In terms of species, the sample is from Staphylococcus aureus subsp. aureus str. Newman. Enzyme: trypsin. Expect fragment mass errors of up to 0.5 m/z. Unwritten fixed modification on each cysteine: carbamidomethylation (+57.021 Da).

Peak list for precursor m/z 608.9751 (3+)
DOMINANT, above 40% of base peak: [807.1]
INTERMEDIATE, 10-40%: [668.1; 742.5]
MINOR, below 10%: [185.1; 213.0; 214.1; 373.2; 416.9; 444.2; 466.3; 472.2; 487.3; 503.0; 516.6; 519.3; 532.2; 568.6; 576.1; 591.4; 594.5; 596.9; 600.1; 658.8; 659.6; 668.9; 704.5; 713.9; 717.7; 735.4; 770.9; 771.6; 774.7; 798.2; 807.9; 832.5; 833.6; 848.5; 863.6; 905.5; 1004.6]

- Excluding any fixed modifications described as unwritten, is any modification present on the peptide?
  Yes, this peptide has a heavy SILAC label on R15.

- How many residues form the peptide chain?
  Peptide length = 15 residues.

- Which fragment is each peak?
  {"y13 2+": 807.1, "y12 2+": 742.5, "y13-H2O 2+": 798.2, "y14 2+": 863.6, "b2": 213.0}

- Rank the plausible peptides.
  - VIEGYQEIIHNESQR(+10.01), 99%

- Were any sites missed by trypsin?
  There are none.

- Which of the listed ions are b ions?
  b2.